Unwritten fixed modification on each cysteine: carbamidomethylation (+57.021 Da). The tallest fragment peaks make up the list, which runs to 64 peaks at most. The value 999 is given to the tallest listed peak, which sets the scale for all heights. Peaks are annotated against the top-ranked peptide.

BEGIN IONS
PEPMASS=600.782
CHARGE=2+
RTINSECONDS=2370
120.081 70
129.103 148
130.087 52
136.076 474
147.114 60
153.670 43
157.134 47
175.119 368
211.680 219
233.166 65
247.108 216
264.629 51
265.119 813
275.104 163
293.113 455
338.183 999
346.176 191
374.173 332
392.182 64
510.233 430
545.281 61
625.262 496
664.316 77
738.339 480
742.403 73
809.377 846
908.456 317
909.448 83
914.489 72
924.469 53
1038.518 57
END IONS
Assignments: 175.119 y1, 338.183 y2, 510.233 y4, 625.262 y5, 738.339 y6, 809.377 y7, 908.456 y8, 293.113 b2, 392.182 b3, 275.104 b2-H2O, 374.173 b3-H2O, 265.119 a2, 136.076 imm(Y)
Likeliest peptide: EYVAIN[Deamidated]GDYR [99%]
Chemical formula: C53H77N13O19
Intensity explained: 79%
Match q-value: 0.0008
Precursor neutral mass: 1199.549 Da
Order not shown by the fragments: E1-Y2, G7-D8

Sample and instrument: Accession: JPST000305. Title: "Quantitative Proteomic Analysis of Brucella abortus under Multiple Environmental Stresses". Taxonomy: Brucella abortus. The sample: strain: 104-M; material: cells. The proteins had been digested by trypsin. The data come from Q Exactive.